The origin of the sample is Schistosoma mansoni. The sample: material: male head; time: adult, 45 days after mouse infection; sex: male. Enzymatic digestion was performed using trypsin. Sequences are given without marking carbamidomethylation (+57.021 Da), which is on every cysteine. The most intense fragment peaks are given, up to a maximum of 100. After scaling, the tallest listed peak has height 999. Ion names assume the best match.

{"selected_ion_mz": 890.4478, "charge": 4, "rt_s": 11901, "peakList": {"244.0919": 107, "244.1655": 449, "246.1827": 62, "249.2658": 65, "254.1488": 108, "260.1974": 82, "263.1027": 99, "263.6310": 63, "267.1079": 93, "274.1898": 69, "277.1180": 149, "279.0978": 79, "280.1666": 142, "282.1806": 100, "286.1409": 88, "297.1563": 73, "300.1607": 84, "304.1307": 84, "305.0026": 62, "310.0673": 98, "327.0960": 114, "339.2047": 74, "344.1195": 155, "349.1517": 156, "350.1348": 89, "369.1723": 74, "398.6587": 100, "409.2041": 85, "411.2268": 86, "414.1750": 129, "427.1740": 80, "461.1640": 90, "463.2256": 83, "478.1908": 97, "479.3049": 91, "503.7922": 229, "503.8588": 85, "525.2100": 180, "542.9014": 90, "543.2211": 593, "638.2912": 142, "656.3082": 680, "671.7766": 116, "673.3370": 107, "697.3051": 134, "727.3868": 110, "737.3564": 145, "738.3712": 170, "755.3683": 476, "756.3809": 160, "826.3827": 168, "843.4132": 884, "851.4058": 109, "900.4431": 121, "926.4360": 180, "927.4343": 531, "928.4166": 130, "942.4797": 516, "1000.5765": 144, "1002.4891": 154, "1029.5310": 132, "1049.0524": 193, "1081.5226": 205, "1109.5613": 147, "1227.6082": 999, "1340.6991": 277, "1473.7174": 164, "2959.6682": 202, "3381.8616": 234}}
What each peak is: y(2) +VK = 246.1827, y(8) = 843.4132, y(9) +V = 942.4797, y(12) +GDI = 1227.6082, y(13) +I = 1340.6991, b(2) +EF = 277.1180, b(3) +H = 414.1750, b(4) +E = 543.2211, b(5) +I = 656.3082, b(6) +V = 755.3683, b(8) +NG = 926.4360, y(8)-NH3 = 826.3827, y(9)-NH3²⁺ = 463.2256, y(17)-H2O²⁺ = 900.4431, b(4)-H2O = 525.2100, b(5)-H2O = 638.2912, b(6)-H2O = 737.3564, b(7)-H2O = 851.4058, int. HE = 267.1079, int. IGD = 286.1409, int. NSF = 349.1517, int. HASM = 427.1740, int. NSFE = 478.1908
Top hit: EFHEIVNGPLSEYLLNSFEIGDIVGNHASMVK (0.90)
Modified residues: none; Precursor mass error: +3.4 ppm; Backbone bonds with an ion: 11 of 31; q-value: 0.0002